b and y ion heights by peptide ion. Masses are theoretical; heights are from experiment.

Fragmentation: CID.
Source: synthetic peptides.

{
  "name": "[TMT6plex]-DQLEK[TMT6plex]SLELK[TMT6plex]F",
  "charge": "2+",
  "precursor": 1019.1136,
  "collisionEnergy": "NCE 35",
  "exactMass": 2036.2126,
  "productMz": [345.197, 473.256, 523.344, 536.824, 580.340, 586.340, 636.428, 661.926, 701.403, 715.382, 726.447, 757.945, 765.471, 782.989, 847.019, 878.555, 936.574, 965.587, 1072.640, 1159.672, 1272.756, 1322.845, 1401.799, 1451.887, 1514.883, 1564.971, 1693.030],
  "intensity": [12, 11, 22, 1, 2, 9, 38, 17, 17, 21, 7, 10, 17, 8, 86, 15, 100, 36, 19, 11, 13, 24, 42, 11, 21, 6, 8],
  "ion": ["b1", "b2", "y2", "b5++", "b6++", "b3", "y3", "y7++", "b8++", "b4", "y8++", "b9++", "y4", "y9++", "y10++", "y5", "b10++", "y6", "b5", "b6", "b7", "y7", "b8", "y8", "b9", "y9", "y10"]
}

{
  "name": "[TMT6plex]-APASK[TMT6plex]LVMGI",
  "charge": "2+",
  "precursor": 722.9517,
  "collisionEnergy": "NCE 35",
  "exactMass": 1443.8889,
  "productMz": [301.207, 320.164, 457.297, 469.297, 513.839, 556.329, 563.373, 572.852, 628.894, 657.404, 889.574, 913.587, 976.606, 1026.671, 1047.643, 1125.740, 1144.696],
  "intensity": [25, 1, 15, 2, 42, 2, 100, 12, 51, 28, 3, 1, 4, 2, 2, 2, 60],
  "ion": ["b1", "y3", "b5++", "b3", "b6++", "b4", "b7++", "y9++", "b8++", "b9++", "y6", "b5", "y7", "b6", "y8", "b7", "y9"]
}

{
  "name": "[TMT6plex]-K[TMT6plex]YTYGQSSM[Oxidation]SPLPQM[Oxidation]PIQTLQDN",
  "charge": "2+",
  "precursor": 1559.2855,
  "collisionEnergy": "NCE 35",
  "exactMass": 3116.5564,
  "productMz": [587.428, 718.337, 750.491, 851.539, 909.479, 928.473, 1014.602, 1022.035, 1071.624, 1075.509, 1095.552, 1199.682, 1200.621, 1203.567, 1264.650, 1286.714, 1300.620, 1315.174, 1371.716, 1373.747, 1435.745, 1493.259, 1510.757, 1520.782, 1597.789, 1607.814, 1704.867, 1817.951, 1831.856, 1918.889],
  "intensity": [7, 1, 5, 5, 2, 14, 11, 7, 5, 3, 7, 18, 15, 1, 9, 10, 29, 4, 8, 9, 6, 33, 13, 17, 3, 20, 1, 100, 1, 1],
  "ion": ["b1", "y6", "b2", "b3", "b12++", "y8", "b4", "b14++", "b5", "y9", "b15++", "b6", "b17++", "y10", "b18++", "b7", "y11", "b19++", "b20++", "b8", "b21++", "b22++", "y13", "b9", "y14", "b10", "b11", "b12", "y16", "y17"]
}

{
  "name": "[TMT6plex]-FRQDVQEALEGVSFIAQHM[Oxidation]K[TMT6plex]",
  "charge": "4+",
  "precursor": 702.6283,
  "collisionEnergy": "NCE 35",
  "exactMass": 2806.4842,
  "productMz": [330.689, 376.276, 377.239, 388.716, 430.237, 523.311, 533.340, 566.801, 602.320, 603.829, 645.007, 653.363, 658.862, 660.370, 661.398, 678.029, 681.874, 723.383, 746.395, 751.894, 762.401, 788.429, 801.428, 802.937, 811.092, 811.413, 838.456, 844.944, 859.466, 918.478, 967.006, 975.020, 1010.539, 1016.540, 1074.568],
  "intensity": [38, 75, 25, 75, 12, 50, 12, 62, 62, 38, 25, 38, 50, 75, 25, 25, 100, 100, 25, 100, 62, 25, 75, 38, 12, 38, 25, 100, 38, 88, 12, 50, 62, 25, 62],
  "ion": ["y3++", "y1", "b1", "b4++", "y5++", "y2", "b2", "b7++", "b8++", "y8++", "y15+++", "y9++", "b9++", "y3", "b3", "y16+++", "y10++", "b10++", "y11++", "b11++", "b18+++", "y4", "b12++", "y12++", "y19+++", "b19+++", "y13++", "b13++", "y5", "b14++", "y15++", "b15++", "b16++", "y16++", "b17++"]
}

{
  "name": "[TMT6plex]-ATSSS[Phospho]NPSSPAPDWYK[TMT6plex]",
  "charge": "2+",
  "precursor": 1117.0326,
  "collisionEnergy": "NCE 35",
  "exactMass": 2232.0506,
  "productMz": [376.276, 402.255, 489.287, 539.339, 576.319, 596.814, 640.330, 688.856, 725.418, 743.317, 745.878, 829.377, 840.445, 857.360, 872.893, 916.409, 937.498, 954.413, 966.933, 1008.535, 1041.445, 1105.588, 1128.477, 1192.620, 1225.530, 1279.652, 1296.567, 1376.705, 1393.620, 1490.748, 1508.647, 1657.746, 1694.726, 1744.778, 1831.810, 1857.789, 1932.858],
  "intensity": [29, 6, 13, 16, 7, 1, 9, 4, 100, 10, 5, 6, 12, 18, 3, 5, 74, 8, 13, 13, 29, 33, 3, 22, 2, 10, 18, 56, 9, 32, 27, 2, 3, 1, 2, 6, 3],
  "ion": ["y1", "b2", "b3", "y2", "b4", "y8++", "y9++", "y10++", "y3", "b5", "y11++", "y12++", "y4", "b6", "y13++", "y14++", "y5", "b7", "y15++", "y6", "b8", "y7", "b9", "y8", "b10", "y9", "b11", "y10", "b12", "y11", "b13", "y12", "b14", "y13", "y14", "b15", "y15"]
}

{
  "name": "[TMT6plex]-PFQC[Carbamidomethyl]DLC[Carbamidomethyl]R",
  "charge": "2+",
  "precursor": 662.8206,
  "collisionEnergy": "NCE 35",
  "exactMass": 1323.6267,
  "productMz": [335.150, 448.234, 474.291, 563.261, 602.350, 723.291, 762.381, 851.350, 877.408, 990.492, 998.418, 1150.522],
  "intensity": [2, 71, 8, 2, 13, 5, 4, 5, 100, 19, 4, 11],
  "ion": ["y2", "y3", "b2", "y4", "b3", "y5", "b4", "y6", "b5", "b6", "y7", "b7"]
}

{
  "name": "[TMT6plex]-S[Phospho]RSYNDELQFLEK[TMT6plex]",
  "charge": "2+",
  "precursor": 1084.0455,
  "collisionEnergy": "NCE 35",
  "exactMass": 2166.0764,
  "productMz": [376.276, 505.318, 553.270, 618.402, 637.784, 764.398, 765.471, 775.348, 803.365, 807.914, 831.890, 885.965, 893.529, 896.411, 917.408, 1006.613, 1032.435, 1135.656, 1161.478, 1250.683, 1274.562, 1364.726, 1402.620, 1527.789, 1549.689, 1614.821, 1662.773, 1770.922, 1791.815],
  "intensity": [25, 9, 2, 7, 1, 2, 17, 2, 5, 1, 3, 11, 8, 26, 6, 27, 36, 100, 5, 7, 4, 6, 5, 3, 3, 6, 3, 2, 8],
  "ion": ["y1", "y2", "b2", "y3", "b8++", "y10++", "y4", "b10++", "b4", "y11++", "b11++", "y12++", "y5", "b12++", "b5", "y6", "b6", "y7", "b7", "y8", "b8", "y9", "b9", "y10", "b10", "y11", "b11", "y12", "b12"]
}

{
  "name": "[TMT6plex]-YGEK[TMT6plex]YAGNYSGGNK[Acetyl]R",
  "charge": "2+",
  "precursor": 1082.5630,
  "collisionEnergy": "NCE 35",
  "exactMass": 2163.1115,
  "productMz": [345.224, 393.234, 450.255, 459.267, 469.228, 516.289, 573.310, 579.298, 614.342, 660.342, 671.364, 752.895, 793.418, 796.411, 823.406, 824.922, 853.433, 857.939, 886.450, 910.454, 936.555, 937.449, 994.470, 995.507, 1065.507, 1099.619, 1170.656, 1227.677, 1228.571, 1341.720, 1504.784, 1585.828, 1591.816, 1648.837, 1705.859, 1714.871, 1771.892, 1819.901, 1990.007],
  "intensity": [2, 7, 9, 3, 3, 4, 14, 22, 3, 13, 6, 4, 51, 5, 22, 8, 4, 3, 38, 20, 50, 56, 51, 72, 100, 29, 30, 14, 47, 25, 16, 25, 9, 4, 4, 3, 18, 8, 22],
  "ion": ["y2", "b1", "b2", "y3", "y8++", "y4", "y5", "b3", "b7++", "y6", "b8++", "b9++", "y12++", "b10++", "y7", "b11++", "b12++", "y13++", "y14++", "b13++", "b4", "y8", "y9", "b14++", "y10", "b5", "b6", "b7", "y11", "b8", "b9", "y12", "b10", "b11", "b12", "y13", "y14", "b13", "b14"]
}

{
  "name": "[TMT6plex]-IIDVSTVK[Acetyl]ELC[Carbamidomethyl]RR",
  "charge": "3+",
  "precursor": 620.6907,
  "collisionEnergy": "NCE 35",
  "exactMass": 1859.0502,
  "productMz": [302.671, 343.254, 367.192, 452.245, 456.338, 491.251, 501.779, 552.303, 564.347, 571.365, 595.819, 604.335, 628.869, 645.353, 670.434, 702.867, 733.377, 757.466, 759.409, 843.477, 858.513, 957.582, 1127.687, 1256.730],
  "intensity": [10, 12, 1, 2, 8, 2, 3, 2, 3, 55, 4, 5, 1, 100, 10, 7, 2, 9, 26, 32, 8, 6, 2, 2],
  "ion": ["y4++", "b1", "y5++", "y6++", "b2", "y3", "y7++", "y8++", "b8++", "b3", "y9++", "y4", "b9++", "y10++", "b4", "y11++", "y5", "b5", "y12++", "b12++", "b6", "b7", "b8", "b9"]
}

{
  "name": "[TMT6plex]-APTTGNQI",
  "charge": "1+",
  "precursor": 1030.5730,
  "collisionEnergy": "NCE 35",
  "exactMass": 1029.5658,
  "productMz": [301.207, 374.203, 398.260, 499.308, 532.273, 600.355, 633.320, 657.377, 730.373, 771.420, 899.478],
  "intensity": [5, 1, 1, 9, 6, 14, 2, 8, 100, 27, 50],
  "ion": ["b1", "y3", "b2", "b3", "y5", "b4", "y6", "b5", "y7", "b6", "b7"]
}

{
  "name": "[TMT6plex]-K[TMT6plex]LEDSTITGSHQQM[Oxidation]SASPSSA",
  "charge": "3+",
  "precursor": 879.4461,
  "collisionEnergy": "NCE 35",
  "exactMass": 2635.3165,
  "productMz": [361.172, 415.281, 448.204, 472.794, 516.310, 566.834, 606.273, 623.376, 645.773, 673.900, 700.512, 702.411, 745.927, 752.838, 753.308, 803.362, 814.456, 829.555, 846.878, 942.515, 944.582, 1009.425, 1016.033, 1025.455, 1031.614, 1059.549, 1095.067, 1132.661, 1138.583, 1146.484, 1230.626, 1233.516, 1245.745, 1290.538, 1346.793, 1391.586, 1490.847, 1692.749],
  "intensity": [22, 3, 8, 13, 1, 3, 2, 7, 1, 5, 2, 3, 6, 1, 38, 3, 17, 6, 35, 6, 4, 2, 11, 1, 1, 5, 37, 1, 100, 2, 2, 1, 2, 2, 1, 2, 1, 2],
  "ion": ["y4", "b3++", "y5", "b4++", "b5++", "b6++", "y7", "b7++", "y13++", "b8++", "b2", "b9++", "b10++", "y15++", "y8", "y16++", "b11++", "b3", "y17++", "b13++", "b4", "y10", "b14++", "y20++", "b5", "b15++", "b16++", "b6", "b17++", "y11", "b19++", "y12", "b7", "y13", "b8", "y14", "b10", "y17"]
}

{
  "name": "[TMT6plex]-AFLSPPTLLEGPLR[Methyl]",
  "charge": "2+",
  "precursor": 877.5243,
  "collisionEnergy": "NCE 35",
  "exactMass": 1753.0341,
  "productMz": [301.207, 302.219, 399.271, 448.276, 456.293, 553.832, 561.360, 585.336, 597.348, 648.392, 698.420, 727.424, 745.445, 811.504, 842.497, 912.551, 943.545, 1009.604, 1056.629, 1106.657, 1169.713, 1193.689, 1298.756, 1306.773, 1355.777, 1452.830, 1453.841, 1565.914],
  "intensity": [14, 2, 2, 32, 24, 5, 40, 4, 2, 66, 4, 5, 2, 12, 2, 2, 3, 9, 7, 100, 6, 54, 20, 16, 7, 2, 18, 4],
  "ion": ["b1", "y2", "y3", "b2", "y4", "y10++", "b3", "y5", "y11++", "b4", "y6", "y13++", "b5", "y7", "b6", "y8", "b7", "y9", "b8", "y10", "b9", "y11", "b10", "y12", "b11", "b12", "y13", "b13"]
}

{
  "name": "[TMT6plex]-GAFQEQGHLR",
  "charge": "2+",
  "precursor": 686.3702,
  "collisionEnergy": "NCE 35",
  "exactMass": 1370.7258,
  "productMz": [287.192, 288.203, 305.675, 358.229, 425.262, 434.225, 482.283, 505.297, 507.759, 543.278, 599.314, 610.342, 633.356, 739.385, 762.398, 867.443, 890.457, 947.478, 1014.512, 1084.537, 1085.549, 1197.621],
  "intensity": [16, 10, 1, 22, 9, 1, 19, 24, 2, 94, 45, 100, 36, 16, 90, 24, 33, 37, 34, 28, 27, 47],
  "ion": ["b1", "y2", "y5++", "b2", "y3", "y7++", "y4", "b3", "y8++", "y9++", "b9++", "y5", "b4", "y6", "b5", "y7", "b6", "b7", "y8", "b8", "y9", "b9"]
}

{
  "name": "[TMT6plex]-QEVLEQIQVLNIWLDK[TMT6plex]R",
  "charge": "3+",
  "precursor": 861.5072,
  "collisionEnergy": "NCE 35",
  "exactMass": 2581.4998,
  "productMz": [266.692, 324.206, 358.229, 380.748, 473.787, 487.271, 530.329, 532.377, 586.340, 587.351, 643.893, 647.404, 693.427, 699.424, 757.456, 760.488, 813.998, 828.466, 878.028, 942.549, 946.567, 956.525, 999.091, 1048.625, 1059.651, 1069.609, 1113.146, 1173.694, 1197.668, 1204.701, 1286.778, 1296.736, 1385.847, 1409.820, 1513.905, 1523.863, 1636.947, 1823.026],
  "intensity": [60, 2, 21, 5, 38, 38, 10, 55, 60, 26, 17, 24, 17, 52, 26, 17, 31, 100, 26, 29, 40, 62, 29, 62, 17, 36, 38, 31, 17, 43, 21, 26, 7, 12, 10, 5, 7, 5],
  "ion": ["y2++", "y3++", "b1", "y4++", "y5++", "b2", "y6++", "y2", "b3", "y7++", "y8++", "y3", "y9++", "b4", "y10++", "y4", "y11++", "b5", "y12++", "y13++", "y5", "b6", "y14++", "y15++", "y6", "b7", "y16++", "y7", "b8", "b16++", "y8", "b9", "y9", "b10", "y10", "b11", "b12", "b13"]
}